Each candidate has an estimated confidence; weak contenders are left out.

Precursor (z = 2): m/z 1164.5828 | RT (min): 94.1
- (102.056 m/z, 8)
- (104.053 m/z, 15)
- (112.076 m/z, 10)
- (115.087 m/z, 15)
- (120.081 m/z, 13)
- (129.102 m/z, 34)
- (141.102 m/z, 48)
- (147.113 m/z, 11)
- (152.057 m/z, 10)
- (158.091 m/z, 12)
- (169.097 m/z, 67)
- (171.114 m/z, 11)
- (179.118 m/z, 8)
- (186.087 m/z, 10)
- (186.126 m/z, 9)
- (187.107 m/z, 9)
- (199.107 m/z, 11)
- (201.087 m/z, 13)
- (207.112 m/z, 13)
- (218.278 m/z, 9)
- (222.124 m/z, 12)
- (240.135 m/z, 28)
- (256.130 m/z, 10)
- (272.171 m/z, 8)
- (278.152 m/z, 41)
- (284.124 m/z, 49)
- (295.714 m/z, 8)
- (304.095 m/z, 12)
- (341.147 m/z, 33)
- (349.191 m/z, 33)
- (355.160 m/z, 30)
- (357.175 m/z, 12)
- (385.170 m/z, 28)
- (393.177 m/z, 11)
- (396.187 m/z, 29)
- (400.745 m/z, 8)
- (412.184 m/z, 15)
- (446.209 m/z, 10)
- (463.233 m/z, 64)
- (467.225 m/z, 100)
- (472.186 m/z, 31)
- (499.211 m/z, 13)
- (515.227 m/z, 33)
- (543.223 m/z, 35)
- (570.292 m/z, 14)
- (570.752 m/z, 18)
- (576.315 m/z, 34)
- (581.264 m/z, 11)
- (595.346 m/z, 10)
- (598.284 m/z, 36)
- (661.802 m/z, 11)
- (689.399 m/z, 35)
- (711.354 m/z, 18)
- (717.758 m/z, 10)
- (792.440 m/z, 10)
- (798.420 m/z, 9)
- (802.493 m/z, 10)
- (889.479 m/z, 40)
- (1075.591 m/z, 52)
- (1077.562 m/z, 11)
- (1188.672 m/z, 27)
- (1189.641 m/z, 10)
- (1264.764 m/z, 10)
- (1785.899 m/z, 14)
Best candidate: APAN(deam)GMPTGENVISVAELINAMK
Confidence: confident, 99%
Formula: C99H166N26O34S2
Precursor error: +0.4 ppm
Taxon: Homo sapiens
Neutral mass: 2327.151 Da
Residues the ladder does not order: A1-P2, P7-V12, S14-V15, A16-E17
Peak identities:
m/z 102.056: imm. E
m/z 104.053: imm. M
m/z 129.102: y1-18
m/z 141.102: a2
m/z 147.113: y1
m/z 158.091: internal NA-28
m/z 169.097: b2
m/z 171.114: internal VA
m/z 186.087: internal NA
m/z 187.107: internal SV
m/z 199.107: internal PT
m/z 201.087: internal AE
m/z 222.124: b3-18
m/z 240.135: b3
m/z 256.130: internal PTG
m/z 278.152: y2
m/z 284.124: internal PAN(deam)
m/z 304.095: internal N(deam)GM
m/z 341.147: internal PAN(deam)G
m/z 349.191: y3
m/z 355.160: b4
m/z 385.170: internal PTGE
m/z 412.184: b5
m/z 446.209: y4-17
m/z 463.233: y4
m/z 472.186: internal PAN(deam)GM
m/z 515.227: a6
m/z 543.223: b6
m/z 576.315: y5
m/z 598.284: internal PTGENV
m/z 689.399: y6
m/z 889.479: y8
m/z 1075.591: y10
m/z 1188.672: y11

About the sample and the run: The sample originates from Homo sapiens. Sample conditions: material: primary macrophages; treatment: uninfected; time: 6 h; extract: phosphopeptide enrichment (iron affinity); method: Q Exactive positive DDA top10 HCD, 110 min gradient. The technique used to fragment the peptides was HCD.